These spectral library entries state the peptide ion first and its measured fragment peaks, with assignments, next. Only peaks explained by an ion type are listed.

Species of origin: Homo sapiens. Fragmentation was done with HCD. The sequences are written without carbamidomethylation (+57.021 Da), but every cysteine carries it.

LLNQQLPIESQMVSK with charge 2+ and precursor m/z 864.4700
m/z: 129.102 h: 4 id: y1-H2O
m/z: 147.112 h: 5 id: y1
m/z: 183.149 h: 6 id: int(LP-CO)
m/z: 199.180 h: 11 id: a2
m/z: 211.143 h: 4 id: int(LP)
m/z: 216.097 h: 5 id: int(SQ)
m/z: 227.175 h: 12 id: b2
m/z: 228.133 h: 4 id: int(LN)
m/z: 234.144 h: 9 id: y2
m/z: 242.148 h: 4 id: int(QL)
m/z: 243.108 h: 20 id: int(NQ)
m/z: 257.124 h: 4 id: int(QQ)
m/z: 340.184 h: 4 id: int(PIE)
m/z: 341.218 h: 8 id: b3
m/z: 371.166 h: 15 id: int(NQQ)
m/z: 461.238 h: 4 id: y8^2+
m/z: 464.251 h: 6 id: y4
m/z: 469.279 h: 8 id: b4
m/z: 484.251 h: 11 id: int(LNQQ)
m/z: 509.765 h: 4 id: y9^2+
m/z: 555.272 h: 5 id: int(PIESQ)
m/z: 580.306 h: 10 id: b5-NH3
m/z: 597.336 h: 13 id: b5
m/z: 679.346 h: 10 id: y6
m/z: 686.315 h: 8 id: int(PIESQM)
m/z: 693.396 h: 7 id: b6-NH3
m/z: 710.416 h: 9 id: b6
m/z: 808.387 h: 8 id: y7
m/z: 1018.521 h: 100 id: y9
m/z: 1131.605 h: 24 id: y10
m/z: 1242.642 h: 9 id: y11-NH3
m/z: 1259.659 h: 9 id: y11
m/z: 1370.699 h: 4 id: y12-NH3
Assignment confidence: 99%

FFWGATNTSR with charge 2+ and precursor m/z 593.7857
m/z: 87.055 h: 3 id: immonium N
m/z: 120.081 h: 100 id: immonium F
m/z: 158.092 h: 2 id: y1-NH3
m/z: 159.091 h: 54 id: immonium W
m/z: 175.119 h: 16 id: y1
m/z: 198.087 h: 3 id: int(TN-H2O)
m/z: 216.098 h: 10 id: int(TN)
m/z: 244.108 h: 4 id: int(WG)
m/z: 262.150 h: 66 id: y2
m/z: 267.148 h: 49 id: a2
m/z: 295.143 h: 9 id: b2
m/z: 438.201 h: 12 id: y8-NH3^2+
m/z: 477.243 h: 3 id: y4
m/z: 578.286 h: 10 id: y5
m/z: 649.320 h: 13 id: y6
m/z: 706.345 h: 48 id: y7
m/z: 892.421 h: 32 id: y8
m/z: 893.425 h: 33 id: y8 M+1
Assignment confidence: 99%